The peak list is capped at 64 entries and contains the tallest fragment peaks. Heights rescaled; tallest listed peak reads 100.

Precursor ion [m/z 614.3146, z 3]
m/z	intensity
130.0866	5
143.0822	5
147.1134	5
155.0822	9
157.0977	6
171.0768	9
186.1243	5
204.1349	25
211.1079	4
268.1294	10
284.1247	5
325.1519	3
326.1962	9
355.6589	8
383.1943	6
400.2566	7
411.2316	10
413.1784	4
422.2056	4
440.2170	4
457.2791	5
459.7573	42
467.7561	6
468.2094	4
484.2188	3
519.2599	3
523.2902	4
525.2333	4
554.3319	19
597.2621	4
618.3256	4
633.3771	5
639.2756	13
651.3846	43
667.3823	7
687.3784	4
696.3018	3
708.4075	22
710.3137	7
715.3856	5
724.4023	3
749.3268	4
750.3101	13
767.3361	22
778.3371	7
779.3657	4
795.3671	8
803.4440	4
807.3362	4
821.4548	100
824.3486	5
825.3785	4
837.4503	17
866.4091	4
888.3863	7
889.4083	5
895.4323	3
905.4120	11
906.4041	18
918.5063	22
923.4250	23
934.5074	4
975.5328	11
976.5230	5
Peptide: VGP(+15.99)P(+15.99)GPSGNAGPP(+15.99)GPPGPVGK - 70%
Annotation: y9 821.4548 | y7 651.3846 | y10++ 459.7573 | y2 204.1349 | b11 923.4250 | y8 708.4075 | y10 918.5063 | y6 554.3319 | b11-NH3 906.4041 | b11-H2O 905.4120 | y11 975.5328 | internal-P(+15.99)GP 268.1294 | y9++ 411.2316 | internal-GP(+15.99) 171.0768 | internal-GP 155.0822 | y7++ 326.1962 | b9 795.3671 | y4 400.2566 | b9-NH3 778.3371 | b4 383.1943 | b2 157.0977 | y1 147.1134 | internal-GP(+15.99)P(+15.99) 284.1247 | y5 457.2791 | y2-H2O 186.1243 | y1-NH3 130.0866 | internal-GP(+15.99)-CO 143.0822 | internal-PP(+15.99) 211.1079 | internal-P(+15.99)P(+15.99)GPS 468.2094 | internal-P(+15.99)P(+15.99)GPSG 525.2333 | b5 440.2170 | b5-H2O 422.2056 | b10 866.4091 | a11 895.4323 | b6-H2O 519.2599 | internal-GPP(+15.99)G 325.1519 | internal-PSGNAG 484.2188

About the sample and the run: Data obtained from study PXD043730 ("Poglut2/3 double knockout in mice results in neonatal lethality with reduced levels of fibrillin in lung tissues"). Origin (species): Mus musculus. The protease used was trypsin. Tandem mass spectra were obtained on Q Exactive by means of HCD fragmentation.